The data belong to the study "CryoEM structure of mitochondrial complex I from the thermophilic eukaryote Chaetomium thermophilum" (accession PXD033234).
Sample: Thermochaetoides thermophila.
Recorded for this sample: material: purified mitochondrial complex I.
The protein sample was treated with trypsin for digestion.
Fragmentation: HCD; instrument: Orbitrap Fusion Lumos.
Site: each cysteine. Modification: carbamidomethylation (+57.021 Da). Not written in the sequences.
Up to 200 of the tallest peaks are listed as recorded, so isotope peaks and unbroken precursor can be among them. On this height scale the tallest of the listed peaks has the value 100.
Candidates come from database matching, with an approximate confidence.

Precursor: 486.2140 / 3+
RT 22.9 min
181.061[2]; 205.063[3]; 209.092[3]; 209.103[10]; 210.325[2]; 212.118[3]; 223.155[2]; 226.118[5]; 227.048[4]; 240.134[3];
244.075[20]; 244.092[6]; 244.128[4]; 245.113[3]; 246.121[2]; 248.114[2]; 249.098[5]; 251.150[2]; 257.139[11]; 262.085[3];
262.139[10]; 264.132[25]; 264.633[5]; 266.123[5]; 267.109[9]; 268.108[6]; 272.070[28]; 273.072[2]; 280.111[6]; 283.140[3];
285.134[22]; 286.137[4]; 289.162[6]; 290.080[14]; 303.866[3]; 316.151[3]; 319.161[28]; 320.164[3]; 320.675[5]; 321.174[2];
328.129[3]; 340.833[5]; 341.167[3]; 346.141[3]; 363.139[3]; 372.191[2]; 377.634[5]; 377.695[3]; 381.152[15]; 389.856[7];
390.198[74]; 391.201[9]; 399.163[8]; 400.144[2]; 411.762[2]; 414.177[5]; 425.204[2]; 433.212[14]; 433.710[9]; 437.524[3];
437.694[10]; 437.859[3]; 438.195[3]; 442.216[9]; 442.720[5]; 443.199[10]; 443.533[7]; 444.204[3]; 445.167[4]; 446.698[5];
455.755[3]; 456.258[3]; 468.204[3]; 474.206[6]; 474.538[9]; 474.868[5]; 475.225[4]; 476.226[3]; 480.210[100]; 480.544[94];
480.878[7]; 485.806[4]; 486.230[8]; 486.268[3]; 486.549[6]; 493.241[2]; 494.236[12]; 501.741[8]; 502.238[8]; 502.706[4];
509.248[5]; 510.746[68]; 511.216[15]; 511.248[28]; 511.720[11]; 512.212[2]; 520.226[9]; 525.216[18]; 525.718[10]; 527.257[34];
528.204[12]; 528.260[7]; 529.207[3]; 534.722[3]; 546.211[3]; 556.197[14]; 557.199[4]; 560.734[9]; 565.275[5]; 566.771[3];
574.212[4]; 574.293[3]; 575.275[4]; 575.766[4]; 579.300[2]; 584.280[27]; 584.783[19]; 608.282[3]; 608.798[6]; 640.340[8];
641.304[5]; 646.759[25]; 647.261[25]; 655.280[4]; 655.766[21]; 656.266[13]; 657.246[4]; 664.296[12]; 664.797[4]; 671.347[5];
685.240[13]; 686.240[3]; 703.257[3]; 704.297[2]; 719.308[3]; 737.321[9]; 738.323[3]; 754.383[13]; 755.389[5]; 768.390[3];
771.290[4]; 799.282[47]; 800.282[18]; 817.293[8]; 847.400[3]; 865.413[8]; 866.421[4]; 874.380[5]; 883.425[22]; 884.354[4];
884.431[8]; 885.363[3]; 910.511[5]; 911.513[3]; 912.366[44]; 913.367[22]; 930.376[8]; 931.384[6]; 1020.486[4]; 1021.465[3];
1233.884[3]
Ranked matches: {"ECFHENLHAGDK": 0.99}
Modified residues: only the fixed ones; Chemical formula: C61H89N19O21S; Monoisotopic mass: 1455.6201 Da; Precursor mass error: +0.0 ppm; Intensity explained: 78%; Backbone bonds with an ion: 11 of 11; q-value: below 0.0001; Protein match: GOLD domain-containing protein (CTHT_0058050, G0SCQ4)
Interpreted peaks:
- prec-H2O^3+, 480.21
- prec-H2O^3+ isotope, 480.54
- y4, 390.20
- y9^2+, 510.75
- b6-H2O, 799.28
- b7-H2O, 912.37
- y5, 527.26
- y9^2+ isotope, 511.25
- b2-H2O, 272.07
- y3, 319.16
- y10^2+, 584.28
- y5^2+, 264.13
- b11-H2O^2+ isotope, 647.26
- b11-H2O^2+, 646.76
- b7-H2O isotope, 913.37
- y8, 883.43
- int(FH), 285.13
- b11^2+, 655.77
- y10^2+ isotope, 584.78
- b8-H2O^2+, 525.22
- b6-H2O isotope, 800.28
- int(HEN), 381.15
- b4-H2O, 556.20
- b2, 290.08
- y8-H2O^2+, 433.21
- b5-H2O, 685.24
- b11^2+ isotope, 656.27
- y7, 754.38
- y11^2+, 664.30
- int(HENL), 494.24
- int(FH-CO), 257.14
- y11^3+, 443.20
- int(HA), 209.10
- y2, 262.14
- b8-H2O^2+ isotope, 525.72
- y8-H2O^2+ isotope, 433.71
- b9-H2O^2+, 560.73
- y8^2+, 442.22
- y4 isotope, 391.20
- int(HE), 267.11
- y8-H2O, 865.41
- y9-H2O^2+, 501.74
- b6, 817.29
- y9-H2O^2+ isotope, 502.24
- b7, 930.38
- y6, 640.34
- y8 isotope, 884.43
- y10^3+, 389.86
- y11^3+ isotope, 443.53
- y5 isotope, 528.26
- prec-H2O^3+ 2nd isotope, 480.88
- b7 isotope, 931.38
- int(EN), 244.09
- y6^2+, 320.68
- int(FHE), 414.18
- y8^2+ isotope, 442.72
- y7 isotope, 755.39
- y5^2+ isotope, 264.63
- y9^3+, 340.83
- int(HE-H2O), 249.10
- y5-H2O, 509.25
- int(HAG), 266.12
- b4, 574.21
- y2-H2O, 244.13
- y11^2+ isotope, 664.80
- y9, 1020.49
- int(CFH), 445.17
- y10-H2O^2+, 575.28
- y10-NH3^2+, 575.77
- int(FH) isotope, 286.14
- y8-H2O isotope, 866.42
- b4-H2O isotope, 557.20
- a2, 262.09
- a4, 546.21
- y7^2+, 377.70
- b5-H2O isotope, 686.24
- int(HEN-H2O), 363.14
- y9^3+ isotope, 341.17
- y2-NH3, 245.11
- y3 isotope, 320.16
- int(LH), 251.15
- int(LH-CO), 223.16
- y6^2+ isotope, 321.17
- y4-H2O, 372.19
- b6-H2O^2+, 400.14
- b2-H2O isotope, 273.07